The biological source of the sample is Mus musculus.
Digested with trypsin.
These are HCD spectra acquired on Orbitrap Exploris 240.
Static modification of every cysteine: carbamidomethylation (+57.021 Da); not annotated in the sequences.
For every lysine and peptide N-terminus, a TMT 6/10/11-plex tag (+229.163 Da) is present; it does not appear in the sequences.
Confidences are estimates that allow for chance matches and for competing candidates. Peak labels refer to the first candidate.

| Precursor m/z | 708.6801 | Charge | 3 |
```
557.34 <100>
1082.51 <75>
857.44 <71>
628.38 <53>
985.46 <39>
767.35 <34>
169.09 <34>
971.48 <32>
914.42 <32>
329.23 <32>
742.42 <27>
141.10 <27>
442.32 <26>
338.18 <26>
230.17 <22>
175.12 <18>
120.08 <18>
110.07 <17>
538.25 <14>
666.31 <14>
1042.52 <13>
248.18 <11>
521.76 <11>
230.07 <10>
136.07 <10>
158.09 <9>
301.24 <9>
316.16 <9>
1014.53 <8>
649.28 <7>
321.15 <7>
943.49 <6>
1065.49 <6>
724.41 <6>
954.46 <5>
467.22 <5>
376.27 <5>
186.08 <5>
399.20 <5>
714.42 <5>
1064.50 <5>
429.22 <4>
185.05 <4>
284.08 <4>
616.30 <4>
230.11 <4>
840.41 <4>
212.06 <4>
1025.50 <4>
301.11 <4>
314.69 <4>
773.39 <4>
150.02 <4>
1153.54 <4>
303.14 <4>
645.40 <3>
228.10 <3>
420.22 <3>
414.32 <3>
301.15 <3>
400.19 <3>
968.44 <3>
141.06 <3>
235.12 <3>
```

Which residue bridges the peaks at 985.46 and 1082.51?
Taking the difference yields 97.05, in agreement with proline (P), residue mass 97.05.

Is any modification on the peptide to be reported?
The answer is no.

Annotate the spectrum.
* 120.08 = imm(F)
* 136.07 = imm(Y)
* 141.10 = int AP-28
* 158.09 = y1-17
* 169.09 = int AP
* 175.12 = y1
* 186.08 = int AN
* 230.07 = int ND
* 230.11 = int TQ
* 230.17 = whole tag
* 301.11 = int DAN
* 301.15 = int TQA
* 301.24 = a1
* 316.16 = int PAF
* 321.15 = y2-17
* 329.23 = b1
* 338.18 = y2
* 414.32 = a2
* 442.32 = b2
* 467.22 = y3
* 538.25 = y4
* 557.34 = b3
* 616.30 = int PAFTQA
* 628.38 = b4
* 649.28 = y5-17
* 666.31 = y5
* 714.42 = a5
* 724.41 = b5-18
* 742.42 = b5
* 767.35 = y6
* 840.41 = b6-17
* 857.44 = b6
* 914.42 = y7
* 943.49 = a7
* 954.46 = b7-17
* 971.48 = b7
* 985.46 = y8
* 1014.53 = a8
* 1025.50 = b8-17
* 1042.52 = b8
* 1064.50 = y9-18
* 1065.49 = y9-17
* 1082.51 = y9
* 1153.54 = y10

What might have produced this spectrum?
VLDANDNAPAFTQAEYR
Confidence in the match: 99%

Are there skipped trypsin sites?
Zero missed sites.

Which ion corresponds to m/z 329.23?
The peak at m/z 329.23 belongs to b1, i.e. the first residue (V), charge 1+.